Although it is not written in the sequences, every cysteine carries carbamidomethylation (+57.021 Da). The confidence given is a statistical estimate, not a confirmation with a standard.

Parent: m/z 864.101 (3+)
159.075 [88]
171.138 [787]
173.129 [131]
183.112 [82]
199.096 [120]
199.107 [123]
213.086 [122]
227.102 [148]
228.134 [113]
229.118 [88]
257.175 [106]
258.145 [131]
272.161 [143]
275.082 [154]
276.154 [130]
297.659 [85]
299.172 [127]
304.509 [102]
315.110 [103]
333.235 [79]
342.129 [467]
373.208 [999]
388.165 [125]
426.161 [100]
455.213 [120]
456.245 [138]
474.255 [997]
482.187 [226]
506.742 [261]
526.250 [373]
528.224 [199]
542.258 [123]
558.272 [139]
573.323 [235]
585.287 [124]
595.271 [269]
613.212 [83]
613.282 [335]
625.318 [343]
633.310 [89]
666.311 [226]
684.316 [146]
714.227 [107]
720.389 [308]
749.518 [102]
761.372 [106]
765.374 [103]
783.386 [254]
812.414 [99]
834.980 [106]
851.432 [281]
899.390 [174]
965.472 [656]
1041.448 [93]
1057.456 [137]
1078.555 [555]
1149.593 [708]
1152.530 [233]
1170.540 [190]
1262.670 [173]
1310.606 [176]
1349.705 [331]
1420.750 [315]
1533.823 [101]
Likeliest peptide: SAPDEIAVCNLASIALNMFVTPEK (confident, 99%)
Molecular formula: C113H184N28O37S2
Calculated monoisotopic mass: 2589.2819 Da
Intensity explained: 77%
Backbone bonds with an ion: 17 of 23
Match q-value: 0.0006
Protein: Ribonucleoside-diphosphate reductase large subunit (RnrL, P48591)
Residues: 447-470
Termini: one end was not made by the enzyme
Order taken from the database: S1-A2, P3-I6, C9-N10, E23-K24
Fragment matches: 159.075 -> b2; 199.107 -> internal TP; 213.086 -> internal PD; 227.102 -> internal PE; 228.134 -> a3; 229.118 -> y4-NH3(2+); 258.145 -> y2-H2O; 272.161 -> internal LAS; 275.082 -> internal CN; 276.154 -> y2; 299.172 -> internal NLA; 342.129 -> internal PDE; 373.208 -> y3; 388.165 -> internal CNL; 455.213 -> internal PDEI; 456.245 -> y4-H2O; 474.255 -> y4; 482.187 -> b5-H2O; 526.250 -> internal PDEIA; 573.323 -> y5; 585.287 -> a6; 595.271 -> b6-H2O; 613.282 -> b6; 625.318 -> internal PDEIAV; 666.311 -> b7-H2O; 684.316 -> b7; 720.389 -> y6; 765.374 -> b8-H2O; 783.386 -> b8; 851.432 -> y7; 965.472 -> y8; 1057.456 -> b10; 1078.555 -> y9; 1149.593 -> y10; 1152.530 -> b11-H2O; 1170.540 -> b11; 1262.670 -> y11; 1310.606 -> b13-H2O; 1349.705 -> y12; 1420.750 -> y13; 1533.823 -> y14

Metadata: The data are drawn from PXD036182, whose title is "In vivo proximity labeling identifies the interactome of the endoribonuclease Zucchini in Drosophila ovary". The sample comes from Drosophila melanogaster. Recorded for this sample: material: ovary; extract: streptavidin-enriched biotinylated peptides. Proteolytic enzyme: trypsin. MS2 spectra: HCD, acquired on Orbitrap Eclipse.